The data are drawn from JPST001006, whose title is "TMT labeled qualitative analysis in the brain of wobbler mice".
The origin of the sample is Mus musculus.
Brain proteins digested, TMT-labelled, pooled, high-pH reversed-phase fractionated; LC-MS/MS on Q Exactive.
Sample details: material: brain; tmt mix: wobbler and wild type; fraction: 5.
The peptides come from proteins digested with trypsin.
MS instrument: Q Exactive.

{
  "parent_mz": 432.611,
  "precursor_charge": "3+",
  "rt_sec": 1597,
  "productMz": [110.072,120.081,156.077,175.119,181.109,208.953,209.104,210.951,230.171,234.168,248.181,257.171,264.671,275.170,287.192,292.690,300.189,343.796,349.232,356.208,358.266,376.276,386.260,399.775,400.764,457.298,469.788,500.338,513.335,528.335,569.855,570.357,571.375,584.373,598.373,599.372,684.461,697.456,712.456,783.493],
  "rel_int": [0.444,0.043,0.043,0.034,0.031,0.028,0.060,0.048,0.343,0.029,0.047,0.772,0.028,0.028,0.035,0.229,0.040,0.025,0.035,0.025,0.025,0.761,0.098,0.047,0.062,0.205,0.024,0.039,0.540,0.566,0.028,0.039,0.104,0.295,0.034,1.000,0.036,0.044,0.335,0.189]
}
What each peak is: 376.276 y1 +K(+229.16) | 513.335 y2 +H | 257.171 y2++ | 584.373 y3 +A | 292.690 y3++ | 697.456 y4 +L | 349.232 y4++ | 287.192 b1 +(+229.16)-G | 386.260 b2 +V | 457.298 b3 +A | 528.335 b4 +A | 599.372 b5 +A | 712.456 b6 +L | 783.493 b7 +A | 358.266 a2 | 500.338 a4 | 571.375 a5 | 684.461 a6 | 181.109 AH-CO internal | 209.104 AH internal | 110.072 immonium H | 230.171 cleaved tag
Candidate sequences: {"(+229.16)-GVAAALAHK(+229.16)": "99%"}
Modifications: a TMT 6/10/11-plex tag on the N-terminus and a TMT 6/10/11-plex tag on K9
Chemical formula: C53[13C]8H104N14[15N]2O14
Intensity explained: 90%
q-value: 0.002
Observed mass: 1294.811 Da
Termini: one end was not made by the enzyme